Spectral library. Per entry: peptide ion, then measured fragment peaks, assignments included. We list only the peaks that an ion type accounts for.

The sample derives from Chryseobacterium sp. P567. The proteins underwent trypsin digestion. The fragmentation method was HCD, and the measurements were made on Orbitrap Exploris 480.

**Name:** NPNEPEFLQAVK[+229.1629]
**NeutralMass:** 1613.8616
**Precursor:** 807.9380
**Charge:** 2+
#mz RA ion
120.081 4 immonium F
184.108 11 a2
194.092 5 b2-H2O
195.076 16 b2-NH3
199.108 5 int. EP-CO
212.103 52 b2
216.098 4 int. NE-CO
226.082 3 int. NE-H2O
227.102 20 int. EP
230.170 21 intact tag
244.093 7 int. NE
308.135 10 b3-H2O
309.119 24 b3-NH3
326.146 16 b3
341.145 23 int. PNE
374.171 20 int. PEF
376.276 53 y1
427.193 6 a4
437.178 6 b4-H2O
438.161 17 b4-NH3
455.188 18 b4
475.344 36 y2
487.255 6 int. PEFL
546.381 55 y3
580.847 8 y8 2+
615.314 5 int. PEFLQ
656.429 6 y4-H2O
657.413 13 y4-NH3
674.439 54 y4
686.352 7 int. PEFLQA
750.915 3 y11 2+
787.523 39 y5
934.591 25 y6
1045.624 3 y7-H2O
1063.635 10 y7
1142.677 3 y8-H2O
1143.665 3 y8-NH3
1160.686 100 y8
1271.719 6 y9-H2O
1289.730 13 y9
1403.774 5 y10
Estimated confidence: 0.99

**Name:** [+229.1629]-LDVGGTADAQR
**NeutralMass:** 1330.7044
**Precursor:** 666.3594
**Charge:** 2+
#mz RA ion
112.086 6 immonium R-NH3
158.092 7 y1-NH3
159.076 6 int. GT
175.119 52 y1
200.102 7 int. AQ
230.170 97 intact tag
286.151 12 y2-NH3
315.259 15 a1
343.254 22 b1
357.186 5 y3-NH3
374.214 100 y3
458.281 73 b2
529.351 5 a3
557.349 17 b3
614.371 12 b4
657.348 12 parent-H2O 2+
671.389 13 b5
718.341 8 y7
754.421 7 b6-H2O
772.438 17 b6
775.368 23 y8
843.477 13 b7
874.435 57 y9
940.485 5 b8-H2O
958.502 74 b8
989.461 31 y10
1029.540 11 b9
1157.589 14 b10
Estimated confidence: 0.99

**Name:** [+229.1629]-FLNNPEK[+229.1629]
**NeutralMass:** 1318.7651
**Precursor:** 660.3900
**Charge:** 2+
#mz RA ion
230.170 100 intact tag
349.244 21 a1
376.276 37 y1
377.239 47 b1
462.327 7 a2
490.323 25 b2
505.318 8 y2
576.370 5 a3
584.362 3 y3-H2O
602.371 73 y3
604.365 33 b3
651.384 7 parent-H2O 2+
651.877 44 parent-NH3 2+
690.414 18 a4
699.386 6 y4-NH3
716.411 23 y4
718.408 42 b4
813.429 4 y5-NH3
815.462 5 b5
830.456 28 y5
916.510 4 a6
926.515 2 y6-NH3
927.478 2 b6-NH3
943.540 24 y6
944.503 13 b6
Estimated confidence: 0.99

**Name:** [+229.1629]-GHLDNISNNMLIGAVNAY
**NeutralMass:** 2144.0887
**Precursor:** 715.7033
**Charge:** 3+
#mz RA ion
110.071 2 immonium H
136.076 11 immonium Y
143.118 3 int. IG-CO
158.092 14 int. NA-CO
171.113 5 int. IG
182.081 16 y1
186.087 11 int. NA
214.119 9 int. VN
228.134 3 int. NI
229.093 3 int. NN
230.170 2 intact tag
242.150 3 int. IGA
253.118 8 y2
285.156 4 int. AVN
316.125 4 int. SNN
326.684 8 b4 2+
367.161 2 y3
375.193 2 b5-NH3 2+
383.706 22 b5 2+
424.250 8 b2
440.248 12 b6 2+
447.165 2 int. SNNM
474.759 8 b7-H2O 2+
483.764 7 b7 2+
531.780 11 b8-H2O 2+
537.335 4 b3
540.786 16 b8 2+
588.801 4 b9-H2O 2+
589.294 19 b9-NH3 2+
597.806 100 b9 2+
652.361 10 b4
654.319 3 b10-H2O 2+
654.815 10 b10-NH3 2+
663.327 57 b10 2+
711.357 4 b11-NH3 2+
719.869 13 b11 2+
766.404 11 b5
804.920 2 b13 2+
851.492 4 a6
879.487 12 b6
966.520 4 b7
1080.562 3 b8
1194.606 4 b9
1325.646 3 b10
Estimated confidence: 0.99

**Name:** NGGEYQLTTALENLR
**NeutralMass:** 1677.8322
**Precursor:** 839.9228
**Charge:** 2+
#mz RA ion
115.050 4 int. GG
136.076 32 immonium Y
144.077 4 a2
155.045 6 b2-NH3
172.072 39 b2
175.119 21 y1
187.071 7 int. GE
212.067 12 b3-NH3
229.093 28 b3
244.093 14 int. EN
275.103 6 int. EY-H2O
288.204 4 y2
292.129 19 int. YQ
293.113 4 int. EY
330.140 6 a4
340.126 10 b4-H2O
341.109 17 b4-NH3
350.135 4 int. GEY
358.136 32 b4
385.220 6 y3-NH3
402.246 18 y3
407.157 3 int. GGEY
493.203 3 a5
503.188 4 b5-H2O
504.172 6 b5-NH3
521.200 5 b5
531.289 15 y4
632.231 4 b6-NH3
644.374 19 y5
715.410 26 y6
816.457 46 y7
899.492 4 y8-H2O
917.505 100 y8
1012.580 6 y9-H2O
1030.589 85 y9
1140.636 6 y10-H2O
1141.623 17 y10-NH3
1158.648 50 y10
1304.686 3 y11-NH3
1321.712 42 y11
1450.751 5 y12
1507.782 3 y13
Estimated confidence: 0.99